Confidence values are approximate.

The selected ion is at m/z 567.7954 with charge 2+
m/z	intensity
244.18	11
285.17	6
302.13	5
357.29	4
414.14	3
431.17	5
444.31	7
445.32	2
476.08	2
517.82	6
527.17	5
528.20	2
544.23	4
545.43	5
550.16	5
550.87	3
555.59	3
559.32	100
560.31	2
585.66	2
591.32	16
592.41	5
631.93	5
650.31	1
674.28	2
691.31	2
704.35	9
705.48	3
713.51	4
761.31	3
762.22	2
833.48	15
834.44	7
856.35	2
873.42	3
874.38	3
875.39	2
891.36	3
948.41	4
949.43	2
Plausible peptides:
1. WDELFSLPK, 99%
Chemical formula: C55H79N11O15
Theoretical neutral mass: 1133.5757 Da
Backbone bonds with an ion: 7 of 8
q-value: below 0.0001
Measured neutral mass: 1133.576 Da
Order not shown by the fragments: P8-K9
What each peak is: 244.18 y2, 302.13 b2, 357.29 y3, 414.14 b3-NH3, 431.17 b3, 444.31 y4, 445.32 y4 13C, 544.23 b4, 591.32 y5, 592.41 y5 13C, 691.31 b5, 704.35 y6, 705.48 y6 13C, 833.48 y7, 834.44 y7 13C, 873.42 b7-H2O, 891.36 b7, 948.41 y8, 949.43 y8 13C

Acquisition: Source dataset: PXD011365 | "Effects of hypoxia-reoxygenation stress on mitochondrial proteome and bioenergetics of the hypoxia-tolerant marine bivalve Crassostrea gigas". Species sampled: Magallana gigas. The sample: material: gill mitochondria; extract: phosphoprotein-enriched mitochondrial proteins. The proteins were cleaved with trypsin. Expect fragment mass errors of up to 0.5 m/z.